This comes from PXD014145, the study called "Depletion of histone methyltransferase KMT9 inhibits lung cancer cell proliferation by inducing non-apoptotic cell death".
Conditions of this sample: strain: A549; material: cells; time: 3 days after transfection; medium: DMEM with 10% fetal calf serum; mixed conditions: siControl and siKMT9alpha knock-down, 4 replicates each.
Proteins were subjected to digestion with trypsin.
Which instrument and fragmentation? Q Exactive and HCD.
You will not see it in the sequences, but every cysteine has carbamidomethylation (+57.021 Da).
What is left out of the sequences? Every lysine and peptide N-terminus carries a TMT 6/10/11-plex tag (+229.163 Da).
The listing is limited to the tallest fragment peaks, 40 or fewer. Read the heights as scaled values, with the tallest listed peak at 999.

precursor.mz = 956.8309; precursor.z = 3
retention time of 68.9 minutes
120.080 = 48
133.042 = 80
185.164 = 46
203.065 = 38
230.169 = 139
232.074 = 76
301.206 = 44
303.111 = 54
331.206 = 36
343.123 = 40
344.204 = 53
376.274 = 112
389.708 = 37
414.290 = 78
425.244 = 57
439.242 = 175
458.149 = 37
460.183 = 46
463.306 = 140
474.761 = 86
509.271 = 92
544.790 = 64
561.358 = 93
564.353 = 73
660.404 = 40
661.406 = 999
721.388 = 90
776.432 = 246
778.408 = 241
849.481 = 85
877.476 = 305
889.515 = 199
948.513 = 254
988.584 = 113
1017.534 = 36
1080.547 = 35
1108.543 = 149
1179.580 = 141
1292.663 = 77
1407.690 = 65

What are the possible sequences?
- ALFCGVACALDSDGTLVLDPTSK	0.99

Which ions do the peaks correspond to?
imm. F: 120.08
imm. C(cam): 133.04
internal-DS: 203.07
intact tag: 230.17
internal-AC: 232.07
b1: 301.21
internal-ACA: 303.11
y4++: 331.21
y1: 376.27
b2: 414.29
internal-CALD: 460.18
y2: 463.31
b3: 561.36
y3: 564.35
y4: 661.41
b4: 721.39
y5: 776.43
b5: 778.41
a6: 849.48
b6: 877.48
y6: 889.52
b7: 948.51
y7: 988.58
a8: 1080.55
b8: 1108.54
b9: 1179.58
b10: 1292.66
b11: 1407.69